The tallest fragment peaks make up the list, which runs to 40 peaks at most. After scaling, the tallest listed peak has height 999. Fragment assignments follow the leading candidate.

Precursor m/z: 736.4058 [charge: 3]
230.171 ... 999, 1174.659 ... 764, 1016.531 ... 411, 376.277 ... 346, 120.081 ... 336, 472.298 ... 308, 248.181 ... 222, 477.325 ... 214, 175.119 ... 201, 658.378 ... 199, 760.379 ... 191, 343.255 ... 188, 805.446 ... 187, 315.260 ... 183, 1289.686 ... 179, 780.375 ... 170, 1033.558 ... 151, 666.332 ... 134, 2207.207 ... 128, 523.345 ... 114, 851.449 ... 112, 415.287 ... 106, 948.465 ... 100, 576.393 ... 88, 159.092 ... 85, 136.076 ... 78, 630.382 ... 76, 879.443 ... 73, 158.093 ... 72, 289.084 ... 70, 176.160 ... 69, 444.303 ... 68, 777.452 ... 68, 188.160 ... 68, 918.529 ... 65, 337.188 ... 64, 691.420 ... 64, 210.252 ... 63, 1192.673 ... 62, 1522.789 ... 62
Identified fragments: 230.17 is tag ion | 1174.66 is y9+ | 1016.53 is b6-NH3+ | 120.08 is imm(F) | 472.30 is b2+ | 175.12 is y1+ | 658.38 is b3+ | 760.38 is y7+ | 343.26 is b1+ | 805.45 is b4+ | 315.26 is a1+ | 1289.69 is y10+ | 1033.56 is b6+ | 2207.21 is precursor+ | 415.29 is internal-GK[+229.1629] | 159.09 is imm(W) | 630.38 is a3+ | 158.09 is y1-NH3+ | 444.30 is a2+ | 777.45 is a4+ | 918.53 is b5+
ID: [+229.1629]-IEWFIN[+0.9840]GK[+229.1629]PMQAASR [firm, 99%]
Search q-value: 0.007
Observed mass: 2206.196 Da
Stretches of unproven order: G7-K8, P9-S14

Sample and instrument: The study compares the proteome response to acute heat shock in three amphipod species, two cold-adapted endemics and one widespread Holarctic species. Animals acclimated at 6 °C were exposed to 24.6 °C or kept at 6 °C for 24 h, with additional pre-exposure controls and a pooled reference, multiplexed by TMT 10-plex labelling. Conditions of this sample: organism: Eulimnogammarus verrucosus; material: whole body; mixed conditions: heat shock (24.6 °C, 24 h), control 6 °C before and after exposition, pooled reference. Digestion: trypsin. Spectrometer: Q Exactive. The peak lists were processed by MaxQuant, which moves fragments of known charge to their 1+ m/z.